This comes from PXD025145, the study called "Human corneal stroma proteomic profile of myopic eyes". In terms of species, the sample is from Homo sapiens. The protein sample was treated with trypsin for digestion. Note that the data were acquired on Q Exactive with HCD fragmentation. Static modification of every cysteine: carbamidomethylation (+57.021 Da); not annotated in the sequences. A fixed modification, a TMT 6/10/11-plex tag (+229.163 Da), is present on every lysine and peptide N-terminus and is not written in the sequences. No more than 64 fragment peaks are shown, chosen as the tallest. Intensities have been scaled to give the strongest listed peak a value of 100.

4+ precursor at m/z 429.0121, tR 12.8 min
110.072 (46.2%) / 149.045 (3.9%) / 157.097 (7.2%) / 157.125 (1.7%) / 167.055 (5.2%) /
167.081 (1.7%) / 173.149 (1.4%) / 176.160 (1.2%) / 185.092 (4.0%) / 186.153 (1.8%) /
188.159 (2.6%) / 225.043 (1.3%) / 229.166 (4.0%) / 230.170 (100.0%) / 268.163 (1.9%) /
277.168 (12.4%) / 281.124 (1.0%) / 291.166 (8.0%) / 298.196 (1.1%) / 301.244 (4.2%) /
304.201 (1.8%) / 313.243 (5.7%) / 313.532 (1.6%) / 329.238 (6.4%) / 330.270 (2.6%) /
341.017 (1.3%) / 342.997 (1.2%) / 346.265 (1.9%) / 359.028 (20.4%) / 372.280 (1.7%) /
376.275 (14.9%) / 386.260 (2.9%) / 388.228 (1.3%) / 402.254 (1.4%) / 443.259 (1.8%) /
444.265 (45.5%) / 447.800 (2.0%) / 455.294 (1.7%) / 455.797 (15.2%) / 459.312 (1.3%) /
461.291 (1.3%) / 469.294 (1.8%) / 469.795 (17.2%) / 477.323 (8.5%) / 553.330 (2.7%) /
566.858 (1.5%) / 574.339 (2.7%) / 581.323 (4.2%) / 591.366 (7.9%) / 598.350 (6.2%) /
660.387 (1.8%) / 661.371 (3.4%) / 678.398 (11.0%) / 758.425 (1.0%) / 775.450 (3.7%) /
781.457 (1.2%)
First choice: VDHKPSNTK
Est. probability: 0.99
Modified residues: only the fixed ones; Precursor error: +0.2 ppm; Bonds covered: 8 of 8; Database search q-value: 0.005; Observed mass: 1712.019 Da
Peak labels: 230.170 (tag ion); 110.072 (imm(H)); 444.265 (b2); 469.795 (b4(2+)); 376.275 (y1); 678.398 (y4); 477.323 (y2); 291.166 (b3(2+)); 591.366 (y3); 157.097 (internal PS-28); 329.238 (b1); 581.323 (b3); 301.244 (a1); 185.092 (internal PS); 775.450 (y5); 661.371 (y4-17); 553.330 (a3); 574.339 (y3-17); 660.387 (y4-18); 167.081 (internal PS-18); 313.532 (b4(3+)); 566.858 (y6(2+)); 388.228 (y5(2+)); 459.312 (y2-18); 758.425 (y5-17)